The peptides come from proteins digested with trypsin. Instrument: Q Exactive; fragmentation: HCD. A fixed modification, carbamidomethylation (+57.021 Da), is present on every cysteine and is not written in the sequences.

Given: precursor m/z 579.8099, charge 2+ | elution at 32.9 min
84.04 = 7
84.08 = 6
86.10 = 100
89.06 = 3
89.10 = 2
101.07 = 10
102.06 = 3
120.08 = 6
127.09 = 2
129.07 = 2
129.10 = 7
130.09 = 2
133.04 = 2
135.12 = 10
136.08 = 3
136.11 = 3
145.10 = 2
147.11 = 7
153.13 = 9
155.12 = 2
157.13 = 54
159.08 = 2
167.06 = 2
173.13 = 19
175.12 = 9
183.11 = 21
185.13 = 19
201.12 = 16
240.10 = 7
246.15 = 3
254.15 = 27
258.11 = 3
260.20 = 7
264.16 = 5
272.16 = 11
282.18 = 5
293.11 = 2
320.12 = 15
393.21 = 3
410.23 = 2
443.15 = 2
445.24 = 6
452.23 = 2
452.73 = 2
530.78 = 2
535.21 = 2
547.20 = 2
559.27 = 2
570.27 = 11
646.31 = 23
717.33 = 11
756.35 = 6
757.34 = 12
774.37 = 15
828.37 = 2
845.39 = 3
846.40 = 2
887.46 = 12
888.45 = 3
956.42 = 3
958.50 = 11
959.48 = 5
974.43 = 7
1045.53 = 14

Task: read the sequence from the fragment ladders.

Precursor m/z 579.8099, charge 2+, neutral mass 1157.605 Da.

We read the y series from the C-terminus, starting from water plus a proton (19.018):
y1 153.13: +134.11 = K(+6.02)
y2 282.18: +129.05 = E
y3 445.24: +163.06 = Y
y4 559.27: +114.03 = N
y5 646.31: +87.04 = S
y6 774.37: +128.06 = Q
y7 887.46: +113.09 = L/I
y8 958.50: +71.04 = A
y9 1045.53: +87.03 = S
The gap from the last y ion to the whole peptide (MH+) is 113.08, which corresponds to L/I

b series (read from the N-terminus; start 1.007, a proton):
b2 201.12: +200.11 = a gap that fits L/I + S, or T + V (order open)
b3 272.16: +71.04 = A

LSALQSNYEK[+6.0201], calculated mass 1157.602 Da, is the peptide that was matched. The masses do not tell L from I, so that choice is not read from the ladders.

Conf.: 99%
Interpreted peaks:
imm(L/I): 86.10
internal AL-28: 157.13
b3-18: 254.15
y5: 646.31
b2-18: 183.11
a2: 173.13
internal AL: 185.13
b2: 201.12
y6: 774.37
y9: 1045.53
y7: 887.46
y6-17: 757.34
y8: 958.50
b3: 272.16
y1-18: 135.12
imm(Q): 101.07
y1: 153.13
imm(E-18): 84.04
y3: 445.24
y6-18: 756.35
y2: 282.18
y2-18: 264.16
imm(Y): 136.08
imm(E): 102.06
y1-17: 136.11
internal SA: 159.08
y4: 559.27
internal YE: 293.11